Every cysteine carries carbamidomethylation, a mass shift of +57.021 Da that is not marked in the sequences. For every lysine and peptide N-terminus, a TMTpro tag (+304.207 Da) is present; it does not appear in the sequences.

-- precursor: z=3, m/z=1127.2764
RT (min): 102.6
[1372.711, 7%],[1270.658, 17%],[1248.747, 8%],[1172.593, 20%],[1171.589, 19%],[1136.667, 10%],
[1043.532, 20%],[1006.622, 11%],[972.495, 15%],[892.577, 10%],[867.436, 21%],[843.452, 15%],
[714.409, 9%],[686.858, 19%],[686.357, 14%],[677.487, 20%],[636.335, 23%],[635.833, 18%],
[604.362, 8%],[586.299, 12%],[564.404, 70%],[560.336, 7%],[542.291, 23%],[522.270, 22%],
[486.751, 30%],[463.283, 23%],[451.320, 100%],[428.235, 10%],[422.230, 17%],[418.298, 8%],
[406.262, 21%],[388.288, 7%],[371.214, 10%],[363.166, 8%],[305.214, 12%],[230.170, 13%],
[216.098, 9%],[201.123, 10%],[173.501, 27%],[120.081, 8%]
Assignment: TGPPGEEAQVTSQFIADVIENSQIIK (confidence 99%)
Calculated mass: 3378.8168 Da
Share of listed intensity explained: 59%
Bond coverage: 15 of 25
Source protein: Exosome complex component RRP43 (Exosc8, A6JVC8)
Position in protein: 95-120
Order taken from the database: P4-G5, T11-V18, I19-E20, S22-Q23
Explained peaks: immonium F = 120.081, internal-VT = 201.123, internal-SQ = 216.098, intact tag = 305.214, internal-SQF = 363.166, b1+ = 406.262, y1+ = 451.320, b2+ = 463.283, b3+ = 560.336, y2+ = 564.404, y3+ = 677.487, b5+ = 714.409, b6+ = 843.452, y5+ = 892.577, b7+ = 972.495, y6+ = 1006.622, b8+ = 1043.532, b9+ = 1171.589, b9+ M+1 = 1172.593, y8+ = 1248.747, b10+ = 1270.658

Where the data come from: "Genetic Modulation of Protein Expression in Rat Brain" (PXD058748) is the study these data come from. organism=Rattus norvegicus. Sample details: material: whole brain. Proteolysis was carried out with trypsin. Instrument and fragmentation method: Orbitrap Fusion, HCD.